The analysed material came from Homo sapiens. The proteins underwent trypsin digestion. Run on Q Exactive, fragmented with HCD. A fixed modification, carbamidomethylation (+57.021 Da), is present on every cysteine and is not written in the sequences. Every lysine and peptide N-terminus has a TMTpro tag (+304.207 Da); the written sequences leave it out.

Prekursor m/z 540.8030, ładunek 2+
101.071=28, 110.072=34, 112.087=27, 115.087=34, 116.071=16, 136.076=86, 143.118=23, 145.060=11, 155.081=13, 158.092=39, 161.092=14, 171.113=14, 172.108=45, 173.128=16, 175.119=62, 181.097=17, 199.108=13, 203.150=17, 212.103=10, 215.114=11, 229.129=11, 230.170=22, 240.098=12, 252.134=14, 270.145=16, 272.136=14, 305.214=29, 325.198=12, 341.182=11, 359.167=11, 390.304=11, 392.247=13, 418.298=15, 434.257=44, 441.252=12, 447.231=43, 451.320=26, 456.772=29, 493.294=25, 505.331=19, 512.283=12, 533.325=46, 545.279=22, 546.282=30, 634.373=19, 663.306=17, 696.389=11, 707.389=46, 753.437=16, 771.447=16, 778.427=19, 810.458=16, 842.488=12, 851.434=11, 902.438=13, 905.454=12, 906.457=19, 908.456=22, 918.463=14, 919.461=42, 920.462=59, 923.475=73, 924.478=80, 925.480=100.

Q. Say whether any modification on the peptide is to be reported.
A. Nope.

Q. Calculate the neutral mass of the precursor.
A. M = (m/z − 1.00728) × 2 = 1079.591 Da.

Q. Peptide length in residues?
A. 8 residues long.

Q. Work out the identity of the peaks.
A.
175.119 → y1 +R
447.231 → y5
663.306 → y7 +SE
418.298 → b1 +L
505.331 → b2 +S
634.373 → b3 +E
158.092 → y1-NH3
215.114 → y2-NH3
272.136 → y3-NH3
359.167 → y4-NH3
390.304 → a1
112.087 → immonium R-NH3
305.214 → cleaved tag

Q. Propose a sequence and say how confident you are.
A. LSEASGGR (fairly high)

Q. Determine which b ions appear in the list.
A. b1, b2 and b3.

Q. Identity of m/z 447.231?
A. The annotation at m/z 447.231 is y5, which stands for the last 5 residues (ASGGR), charge 1+.

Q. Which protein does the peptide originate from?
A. Zinc finger CCCH domain-containing protein 15 (ZC3H15, Q8WU90), residues 367 to 374.